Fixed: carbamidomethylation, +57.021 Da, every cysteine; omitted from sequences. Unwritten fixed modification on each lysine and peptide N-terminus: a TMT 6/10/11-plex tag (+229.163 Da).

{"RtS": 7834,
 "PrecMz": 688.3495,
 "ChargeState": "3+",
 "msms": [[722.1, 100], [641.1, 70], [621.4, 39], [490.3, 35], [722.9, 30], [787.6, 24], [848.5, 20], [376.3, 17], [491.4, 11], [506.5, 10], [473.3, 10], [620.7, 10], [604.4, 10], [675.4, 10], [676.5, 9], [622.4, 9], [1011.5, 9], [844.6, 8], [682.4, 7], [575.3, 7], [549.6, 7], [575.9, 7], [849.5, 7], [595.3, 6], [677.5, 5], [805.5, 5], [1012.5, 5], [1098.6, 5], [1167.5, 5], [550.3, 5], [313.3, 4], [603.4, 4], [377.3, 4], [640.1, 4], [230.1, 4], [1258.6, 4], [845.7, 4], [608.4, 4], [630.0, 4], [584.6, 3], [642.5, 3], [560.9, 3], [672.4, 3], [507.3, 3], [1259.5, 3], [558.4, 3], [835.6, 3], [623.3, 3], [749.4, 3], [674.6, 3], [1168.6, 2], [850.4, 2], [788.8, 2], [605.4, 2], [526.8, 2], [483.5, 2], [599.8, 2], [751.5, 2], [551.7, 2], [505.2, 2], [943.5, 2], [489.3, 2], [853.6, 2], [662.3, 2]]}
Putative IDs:
  FEDAGVYSCIAMNK [firm]
Formula: C85[13C]8H145N19[15N]2O27S2
Mass error: -0.1 ppm
Matched intensity: 59%
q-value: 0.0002
Organism: Homo sapiens
Stretches of unproven order: F1-G5, I10-A11
Assigned peaks: 376.3 -> y1 | 473.3 -> y2-NH3 | 490.3 -> y2 | 491.4 -> y2 iso1 | 506.5 -> b7²⁺ | 526.8 -> y7²⁺ | 604.4 -> y3-NH3 | 605.4 -> y3-NH3 iso1 | 608.4 -> y8²⁺ | 620.7 -> b9-H2O²⁺ | 621.4 -> y3 | 622.4 -> y3 iso1 | 675.4 -> y4-NH3 or b4-NH3 | 722.1 -> y11²⁺ or b11²⁺ | 749.4 -> b5 | 787.6 -> b12²⁺ | 805.5 -> y5 | 848.5 -> b6 | 849.5 -> b6 iso1 | 1011.5 -> b7 | 1012.5 -> b7 iso1 | 1098.6 -> b8 | 1258.6 -> b9 | 1259.5 -> b9 iso1

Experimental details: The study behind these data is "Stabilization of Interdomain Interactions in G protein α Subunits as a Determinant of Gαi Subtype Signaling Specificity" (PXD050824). Material from Homo sapiens was analysed. Cleaved with trypsin. Which instrument and fragmentation? Orbitrap Fusion and CID. Fragment m/z values are accurate only to about 0.5.